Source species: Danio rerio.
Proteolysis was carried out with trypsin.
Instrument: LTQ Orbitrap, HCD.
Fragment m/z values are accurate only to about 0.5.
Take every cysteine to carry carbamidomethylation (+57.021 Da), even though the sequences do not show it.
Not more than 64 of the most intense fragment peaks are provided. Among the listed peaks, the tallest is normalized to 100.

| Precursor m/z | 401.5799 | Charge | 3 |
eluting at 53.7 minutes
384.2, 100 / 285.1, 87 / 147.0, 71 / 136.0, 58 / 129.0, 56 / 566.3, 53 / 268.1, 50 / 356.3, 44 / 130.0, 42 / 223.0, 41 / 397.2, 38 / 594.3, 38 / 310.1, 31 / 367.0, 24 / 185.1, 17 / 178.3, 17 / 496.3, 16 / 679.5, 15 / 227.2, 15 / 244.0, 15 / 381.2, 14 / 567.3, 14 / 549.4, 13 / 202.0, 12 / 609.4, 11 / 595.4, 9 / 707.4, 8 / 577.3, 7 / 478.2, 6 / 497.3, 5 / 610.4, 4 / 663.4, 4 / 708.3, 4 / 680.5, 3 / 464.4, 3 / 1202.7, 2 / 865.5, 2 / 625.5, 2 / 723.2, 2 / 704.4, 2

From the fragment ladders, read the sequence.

Precursor: m/z 401.5799; charge: 3+; neutral mass: 1201.718 Da.

y ladder (C-terminus first), start = water + proton (19.018):
y1 147.0: +128.0 = K/Q
y2 310.1: +163.1 = Y
y3 397.2: +87.1 = S
y4 496.3: +99.1 = V
y5 609.4: +113.1 = L/I
Last y ion to MH+: 593.3 = residues not identified by this step

b series, N-terminal residue first, counted from a proton (1.007):
b2 285.1: +284.1 = a mass that would fit F + H, or H + M(+15.99), or K/Q + R
b3 384.2: +99.1 = V
b5 594.3: +210.1 = a mass that would fit L/I + P
b6 707.4: +113.1 = L/I

So far the sequence reads [284.1 Da]V[210.1 Da]LVSY(K/Q), with masses in place of the unread parts. Mass does not tell L from I, so L stands for either.

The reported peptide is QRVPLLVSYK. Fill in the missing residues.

- QR: calculated 284.160, observed 284.1
- PL: calculated 210.137, observed 210.1
Peptide mass: 1201.718 Da (calculated).

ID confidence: 99%
Fragment assignments: 147.0 y1; 310.1 y2; 397.2 y3; 496.3 y4; 609.4 y5; 285.1 b2; 384.2 b3; 594.3 b5; 707.4 b6; 129.0 y1-H2O; 478.2 y4-H2O; 704.4 y6-H2O; 268.1 b2-NH3; 367.0 b3-NH3; 464.4 b4-NH3; 577.3 b5-NH3; 356.3 a3; 865.5 a8; 136.0 Y immonium; 497.3 y4 M+1; 595.4 b5 M+1; 610.4 y5 M+1; 708.3 b6 M+1